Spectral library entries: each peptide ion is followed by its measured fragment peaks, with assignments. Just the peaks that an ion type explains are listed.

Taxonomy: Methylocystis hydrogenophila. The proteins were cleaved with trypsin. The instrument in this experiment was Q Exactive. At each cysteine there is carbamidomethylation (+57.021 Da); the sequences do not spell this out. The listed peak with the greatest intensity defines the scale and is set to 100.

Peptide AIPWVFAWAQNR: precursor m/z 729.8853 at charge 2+
120.081:23 <imm(F)>
157.134:20 <a2>
159.092:16 <imm(W)>
175.119:6 <y1>
185.129:18 <b2>
256.144:52 <internal-PW-CO>
284.139:100 <internal-PW>
383.208:34 <internal-PWV>
417.220:7 <y3>
488.258:17 <y4>
530.276:6 <internal-PWVF>
601.315:7 <internal-PWVFA>
637.826:21 <y10²⁺>
674.336:31 <y5>
745.374:33 <y6>
892.442:85 <y7>
991.510:64 <y8>
1177.589:17 <y9>
1274.641:17 <y10>
Confidence: very high